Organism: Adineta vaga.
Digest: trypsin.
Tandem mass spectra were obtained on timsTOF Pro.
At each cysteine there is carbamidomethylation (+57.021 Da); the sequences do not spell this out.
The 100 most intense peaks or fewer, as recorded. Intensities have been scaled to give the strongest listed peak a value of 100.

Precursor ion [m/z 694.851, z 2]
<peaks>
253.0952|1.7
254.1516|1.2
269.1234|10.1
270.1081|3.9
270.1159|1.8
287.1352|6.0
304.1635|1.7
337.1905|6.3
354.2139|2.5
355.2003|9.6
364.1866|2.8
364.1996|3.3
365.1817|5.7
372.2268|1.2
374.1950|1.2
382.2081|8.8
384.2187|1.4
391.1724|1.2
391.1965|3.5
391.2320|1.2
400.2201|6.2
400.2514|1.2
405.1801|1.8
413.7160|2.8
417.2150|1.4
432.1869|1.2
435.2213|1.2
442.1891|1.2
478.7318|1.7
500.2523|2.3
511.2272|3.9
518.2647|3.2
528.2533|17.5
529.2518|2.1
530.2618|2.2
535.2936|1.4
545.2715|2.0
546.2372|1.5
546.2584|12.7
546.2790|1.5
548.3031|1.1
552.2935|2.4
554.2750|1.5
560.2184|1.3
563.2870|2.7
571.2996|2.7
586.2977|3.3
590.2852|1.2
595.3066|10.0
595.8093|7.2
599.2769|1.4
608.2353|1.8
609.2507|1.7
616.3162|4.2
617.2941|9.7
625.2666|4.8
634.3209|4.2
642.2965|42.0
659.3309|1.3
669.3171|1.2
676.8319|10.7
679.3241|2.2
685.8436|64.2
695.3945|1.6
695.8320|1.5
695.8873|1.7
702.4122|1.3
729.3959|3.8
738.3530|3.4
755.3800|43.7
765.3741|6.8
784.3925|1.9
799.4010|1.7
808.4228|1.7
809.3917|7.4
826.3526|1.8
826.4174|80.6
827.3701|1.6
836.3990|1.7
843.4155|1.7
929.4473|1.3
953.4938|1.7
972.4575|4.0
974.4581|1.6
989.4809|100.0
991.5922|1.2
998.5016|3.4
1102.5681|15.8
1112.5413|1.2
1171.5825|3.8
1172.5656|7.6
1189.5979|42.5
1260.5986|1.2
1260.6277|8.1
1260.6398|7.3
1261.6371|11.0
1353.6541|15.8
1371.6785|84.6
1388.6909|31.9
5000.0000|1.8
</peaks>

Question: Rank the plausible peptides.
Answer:
1. QASIYALNHSER - 0.99

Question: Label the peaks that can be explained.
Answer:
  269.1234 b3-H2O
  270.1081 b3-NH3
  287.1352 b3
  304.1635 y2
  364.1866 int SIY
  372.2268 a4
  382.2081 b4-H2O
  391.1965 y3
  400.2201 b4
  413.7160 y7^2
  435.2213 int ASIY
  511.2272 y4-NH3
  528.2533 y4
  529.2518 y4 isotope
  545.2715 b5-H2O
  546.2584 b5-NH3
  563.2870 b5
  586.2977 y10-H2O^2
  595.3066 y10^2
  595.8093 y10^2 isotope
  599.2769 b11-NH3^2
  616.3162 b6-H2O
  617.2941 b6-NH3
  625.2666 y5-NH3
  634.3209 b6
  642.2965 y5
  685.8436 prec-H2O^2
  729.3959 b7-H2O
  738.3530 y6-NH3
  755.3800 y6
  809.3917 y7-NH3
  826.4174 y7
  972.4575 y8-NH3
  989.4809 y8
  998.5016 b9
  1102.5681 y9
  1171.5825 y10-H2O
  1172.5656 y10-NH3
  1189.5979 y10
  1260.6277 y11
  1261.6371 y11 isotope
  1388.6909 prec

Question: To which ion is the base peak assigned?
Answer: m/z 989.4809 is y8: the last 8 residues (YALNHSER), charge 1+.

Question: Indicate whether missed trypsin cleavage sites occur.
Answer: None were missed.